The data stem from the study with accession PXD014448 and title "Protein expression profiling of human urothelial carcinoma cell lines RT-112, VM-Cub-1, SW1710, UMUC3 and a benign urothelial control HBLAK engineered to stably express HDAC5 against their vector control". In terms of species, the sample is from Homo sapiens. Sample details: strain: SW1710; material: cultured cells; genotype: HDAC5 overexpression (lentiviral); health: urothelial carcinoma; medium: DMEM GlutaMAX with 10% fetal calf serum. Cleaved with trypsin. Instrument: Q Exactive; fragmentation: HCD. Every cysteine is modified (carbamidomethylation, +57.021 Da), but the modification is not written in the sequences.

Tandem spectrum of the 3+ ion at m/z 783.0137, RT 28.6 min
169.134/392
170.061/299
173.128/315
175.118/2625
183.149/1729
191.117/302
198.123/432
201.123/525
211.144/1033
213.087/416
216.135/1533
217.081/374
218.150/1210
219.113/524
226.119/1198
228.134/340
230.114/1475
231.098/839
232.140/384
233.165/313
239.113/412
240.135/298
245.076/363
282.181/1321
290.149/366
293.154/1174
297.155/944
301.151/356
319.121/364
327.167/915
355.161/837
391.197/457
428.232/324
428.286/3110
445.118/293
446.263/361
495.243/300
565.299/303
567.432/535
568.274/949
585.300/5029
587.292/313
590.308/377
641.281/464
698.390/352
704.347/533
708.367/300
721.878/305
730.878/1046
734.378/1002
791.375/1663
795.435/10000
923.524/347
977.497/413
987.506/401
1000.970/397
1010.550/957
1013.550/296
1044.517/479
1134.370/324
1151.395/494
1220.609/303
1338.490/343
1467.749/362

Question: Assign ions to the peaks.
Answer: 175.118 y1, 391.197 y3, 585.300 y5, 293.154 y5++, 698.390 y6, 795.435 y7, 923.524 y8, 1010.550 y9, 1000.970 y17++, 1151.395 b9, 568.274 y5-NH3, 590.308 y10-NH3++, 1134.370 b9-NH3, 319.121 a2, 183.149 int(PL-CO), 198.123 int(KS-H2O), 211.144 int(PL), 216.135 int(KS), 217.081 int(SE), 245.076 int(DE)

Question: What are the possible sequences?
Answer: WCDKSDEDDWSKPLPPSER
P(correct): 0.99

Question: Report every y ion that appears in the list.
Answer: y1, y3, y5, y6, y7, y8, y9 and y17.

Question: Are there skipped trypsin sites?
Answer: 1, after K4.

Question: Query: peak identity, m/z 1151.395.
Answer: The ion b9 gives the peak at m/z 1151.395; it corresponds to the first 9 residues (WCDKSDEDD), charge 1+.